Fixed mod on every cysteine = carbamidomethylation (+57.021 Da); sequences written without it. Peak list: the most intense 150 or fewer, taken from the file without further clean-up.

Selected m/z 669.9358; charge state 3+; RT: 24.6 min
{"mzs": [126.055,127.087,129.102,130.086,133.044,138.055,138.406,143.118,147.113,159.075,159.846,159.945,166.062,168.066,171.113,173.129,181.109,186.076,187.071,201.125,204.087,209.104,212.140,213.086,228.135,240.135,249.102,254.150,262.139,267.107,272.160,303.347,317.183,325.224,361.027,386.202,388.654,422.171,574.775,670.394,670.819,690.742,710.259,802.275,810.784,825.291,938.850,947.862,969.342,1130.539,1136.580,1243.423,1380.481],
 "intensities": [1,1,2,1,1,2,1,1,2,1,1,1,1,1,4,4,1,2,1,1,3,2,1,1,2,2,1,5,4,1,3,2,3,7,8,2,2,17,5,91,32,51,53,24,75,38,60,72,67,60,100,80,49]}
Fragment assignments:
ion	m/z
y1	147.113
y2	262.139
y3	422.171
y5	710.259
y6	825.291
y8	969.342
y10	1243.423
y11	1380.481
y11++	690.742
y16++	947.862
b2	171.113
b3	272.160
y1-H2O	129.102
y1-NH3	130.086
y4-NH3++	267.107
y13-NH3++	810.784
y16-H2O++	938.850
b3-H2O	254.150
a2	143.118
internal GT	159.075
internal TV-CO	173.129
internal TV	201.125
internal VQ	228.135
internal GTVQ	386.202
imm. C(cam)	133.044
Ranking: {"LGTVQEHCNGSDCQCDK": 0.99}
Modified residues: only the fixed ones | Formula: C76H122N26O32S3 | Matched intensity: 63% | Backbone bonds with an ion: 11 of 16 | Protein: Laminin subunit beta-1 (LAMB1, P07942) | Residues: 1033-1049 | Stretches of unproven order: V4-E6, C8-N9, G10-S11, C13-Q14

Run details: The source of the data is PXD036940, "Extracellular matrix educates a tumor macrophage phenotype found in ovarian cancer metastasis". Organism: Homo sapiens. Experimental condition: clinical group: ovarian cancer metastasis; extract: ECM enrichment, urea solubilization, trypsin digest. Enzymatic digestion was performed using trypsin. MS/MS acquired on Q Exactive.